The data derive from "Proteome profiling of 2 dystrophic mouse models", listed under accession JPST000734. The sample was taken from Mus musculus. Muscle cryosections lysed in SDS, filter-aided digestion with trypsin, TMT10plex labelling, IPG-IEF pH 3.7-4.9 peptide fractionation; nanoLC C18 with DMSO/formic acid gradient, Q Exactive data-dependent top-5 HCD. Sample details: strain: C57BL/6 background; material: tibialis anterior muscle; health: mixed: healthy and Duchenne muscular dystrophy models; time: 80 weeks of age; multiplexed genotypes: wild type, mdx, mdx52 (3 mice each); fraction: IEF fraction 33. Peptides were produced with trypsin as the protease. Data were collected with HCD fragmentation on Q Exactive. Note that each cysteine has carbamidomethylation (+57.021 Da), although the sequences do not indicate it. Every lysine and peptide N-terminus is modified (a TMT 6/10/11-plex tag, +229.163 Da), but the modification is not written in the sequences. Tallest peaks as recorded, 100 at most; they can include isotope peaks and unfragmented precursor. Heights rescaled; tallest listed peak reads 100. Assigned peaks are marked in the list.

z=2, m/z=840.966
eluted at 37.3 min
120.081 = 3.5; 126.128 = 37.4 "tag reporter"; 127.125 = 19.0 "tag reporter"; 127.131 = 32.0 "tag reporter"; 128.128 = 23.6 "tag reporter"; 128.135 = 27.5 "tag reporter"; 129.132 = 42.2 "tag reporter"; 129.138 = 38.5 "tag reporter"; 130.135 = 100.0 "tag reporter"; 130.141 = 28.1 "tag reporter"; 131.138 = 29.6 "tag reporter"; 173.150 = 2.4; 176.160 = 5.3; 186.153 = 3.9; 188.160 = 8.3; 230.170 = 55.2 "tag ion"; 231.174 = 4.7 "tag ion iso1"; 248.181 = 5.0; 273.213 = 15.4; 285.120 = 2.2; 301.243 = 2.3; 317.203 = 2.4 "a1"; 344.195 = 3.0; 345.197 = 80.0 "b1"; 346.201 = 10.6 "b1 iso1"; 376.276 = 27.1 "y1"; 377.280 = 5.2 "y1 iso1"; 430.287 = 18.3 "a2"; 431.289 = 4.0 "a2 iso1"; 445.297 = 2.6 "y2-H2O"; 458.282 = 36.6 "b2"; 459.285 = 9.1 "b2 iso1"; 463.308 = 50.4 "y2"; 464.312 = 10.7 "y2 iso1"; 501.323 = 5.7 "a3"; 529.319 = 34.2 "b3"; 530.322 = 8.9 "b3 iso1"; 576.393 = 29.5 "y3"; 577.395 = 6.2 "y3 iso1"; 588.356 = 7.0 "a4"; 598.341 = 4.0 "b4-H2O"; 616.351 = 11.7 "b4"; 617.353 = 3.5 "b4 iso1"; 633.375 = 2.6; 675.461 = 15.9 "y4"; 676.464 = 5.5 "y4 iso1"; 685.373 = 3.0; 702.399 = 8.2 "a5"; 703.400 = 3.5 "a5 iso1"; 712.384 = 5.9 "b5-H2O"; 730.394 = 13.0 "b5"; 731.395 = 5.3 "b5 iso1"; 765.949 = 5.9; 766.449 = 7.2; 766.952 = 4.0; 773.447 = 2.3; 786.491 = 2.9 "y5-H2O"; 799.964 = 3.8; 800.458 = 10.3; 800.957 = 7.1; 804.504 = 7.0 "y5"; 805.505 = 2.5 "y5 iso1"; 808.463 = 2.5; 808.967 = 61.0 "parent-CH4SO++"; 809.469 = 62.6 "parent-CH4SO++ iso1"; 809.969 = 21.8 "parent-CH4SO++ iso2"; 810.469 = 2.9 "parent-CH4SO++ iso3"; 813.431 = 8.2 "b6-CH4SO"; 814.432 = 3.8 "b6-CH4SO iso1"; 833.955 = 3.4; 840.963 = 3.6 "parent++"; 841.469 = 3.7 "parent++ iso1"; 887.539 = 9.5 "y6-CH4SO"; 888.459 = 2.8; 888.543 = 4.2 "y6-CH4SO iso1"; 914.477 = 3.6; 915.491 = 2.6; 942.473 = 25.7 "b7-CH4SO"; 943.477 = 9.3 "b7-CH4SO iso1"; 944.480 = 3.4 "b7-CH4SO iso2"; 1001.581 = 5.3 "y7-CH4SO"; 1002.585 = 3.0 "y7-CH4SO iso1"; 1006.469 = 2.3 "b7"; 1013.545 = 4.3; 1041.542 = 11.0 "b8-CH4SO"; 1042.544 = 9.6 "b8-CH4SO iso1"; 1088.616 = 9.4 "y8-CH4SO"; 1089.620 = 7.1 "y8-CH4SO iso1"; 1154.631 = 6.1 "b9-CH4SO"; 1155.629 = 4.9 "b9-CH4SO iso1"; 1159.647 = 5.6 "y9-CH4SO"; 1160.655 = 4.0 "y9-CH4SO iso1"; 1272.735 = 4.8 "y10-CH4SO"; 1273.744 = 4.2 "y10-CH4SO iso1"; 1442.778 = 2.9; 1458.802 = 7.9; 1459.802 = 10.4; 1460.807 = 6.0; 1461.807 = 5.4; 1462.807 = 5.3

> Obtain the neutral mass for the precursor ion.
Taking the proton mass 1.00728 off the m/z and then multiplying by 2 gives 1679.917 Da.

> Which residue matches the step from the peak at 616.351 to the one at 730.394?
Delta = 114.043; match: asparagine (N) (residue mass 114.043).

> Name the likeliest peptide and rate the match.
DLASNM[+15.9949]EVISK, 0.99